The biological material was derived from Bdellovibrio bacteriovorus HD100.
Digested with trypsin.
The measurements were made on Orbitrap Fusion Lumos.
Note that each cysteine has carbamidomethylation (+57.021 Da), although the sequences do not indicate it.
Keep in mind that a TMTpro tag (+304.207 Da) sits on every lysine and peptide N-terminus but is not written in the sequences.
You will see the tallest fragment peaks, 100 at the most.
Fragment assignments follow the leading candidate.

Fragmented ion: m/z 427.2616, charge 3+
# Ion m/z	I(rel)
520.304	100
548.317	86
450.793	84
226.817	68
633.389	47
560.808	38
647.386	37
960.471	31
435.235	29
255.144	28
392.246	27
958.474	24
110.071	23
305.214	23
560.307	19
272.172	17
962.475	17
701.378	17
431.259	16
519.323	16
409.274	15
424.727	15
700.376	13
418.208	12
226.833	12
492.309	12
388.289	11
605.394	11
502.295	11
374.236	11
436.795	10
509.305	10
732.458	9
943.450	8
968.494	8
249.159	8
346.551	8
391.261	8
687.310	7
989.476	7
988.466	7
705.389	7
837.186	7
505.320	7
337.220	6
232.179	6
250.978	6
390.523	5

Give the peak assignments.
m/z 272.172: y2+ +PR
m/z 435.235: y3+ +Y
m/z 548.317: y4+ +I
m/z 647.386: y5+ +V
m/z 392.246: b1+ +S
m/z 520.304: b2+ +Q
m/z 633.389: b3+ +I
m/z 732.458: b4+ +V
m/z 255.144: y2-NH3+
m/z 418.208: y3-NH3+
m/z 502.295: b2-H2O+
m/z 492.309: a2+
m/z 605.394: a3+
m/z 305.214: whole tag

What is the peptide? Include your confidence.
SQIVIYPR [99%]